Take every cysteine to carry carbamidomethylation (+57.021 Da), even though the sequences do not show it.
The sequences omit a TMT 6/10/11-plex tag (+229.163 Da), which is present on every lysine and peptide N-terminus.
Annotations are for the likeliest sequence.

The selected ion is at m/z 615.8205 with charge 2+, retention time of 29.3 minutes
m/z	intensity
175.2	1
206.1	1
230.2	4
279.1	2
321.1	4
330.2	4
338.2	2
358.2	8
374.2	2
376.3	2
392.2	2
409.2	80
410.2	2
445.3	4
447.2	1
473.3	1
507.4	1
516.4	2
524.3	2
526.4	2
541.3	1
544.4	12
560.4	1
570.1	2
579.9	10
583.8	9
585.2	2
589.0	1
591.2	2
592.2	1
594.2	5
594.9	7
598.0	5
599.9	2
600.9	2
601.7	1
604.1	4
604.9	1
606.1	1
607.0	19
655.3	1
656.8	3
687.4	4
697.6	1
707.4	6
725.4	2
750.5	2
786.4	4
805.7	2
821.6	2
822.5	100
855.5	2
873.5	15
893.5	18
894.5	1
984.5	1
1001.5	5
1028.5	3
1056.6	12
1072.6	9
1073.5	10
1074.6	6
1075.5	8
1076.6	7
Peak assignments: y1 +R at 175.2 | y3 +AY at 409.2 | y5 +YD at 687.4 | y6 +V at 786.4 | y7 +S at 873.5 | b1 +Q at 358.2 | b2 +S at 445.3 | b3 +V at 544.4 | b4 +Y at 707.4 | b5 +D at 822.5 | b6 +A at 893.5 | b7 +Y at 1056.6 | y2-NH3 at 321.1 | y3-NH3 at 392.2 | y7-H2O at 855.5 | b3-H2O at 526.4 | a1 at 330.2 | a3 at 516.4 | a7 at 1028.5 | parent-H2O++ at 607.0 | y3 13C at 410.2 | b6 13C at 894.5
Possible peptides:
1) QSVYDAYR, 0.99
PTMs: only the fixed ones
Chemical formula: C52[13C]4H84N13[15N]O17
Calculated monoisotopic mass: 1229.6243 Da
Precursor mass error: +1.7 ppm
Intensity explained: 69%
Backbone bonds with an ion: 7 of 7
Protein match: DNA-binding protein RFX5 (RFX5, P48382)
Precursor neutral mass: 1229.626 Da
Order not shown by the fragments: none

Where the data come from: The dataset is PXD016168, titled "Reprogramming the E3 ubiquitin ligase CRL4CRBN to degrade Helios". organism=Homo sapiens. Recorded for this sample: run type: fraction series; strain: Jurkat; material: cells; health: T-cell acute lymphoblastic leukemia cell line; time: 4 hours; tmt channels: vehicle (DMSO) x3, ALV1 1 µM, ALV2 1 µM; fraction: 11. Digestion protease: trypsin. Measured on Orbitrap Fusion Lumos (CID). Expect fragment mass errors of up to 0.5 m/z.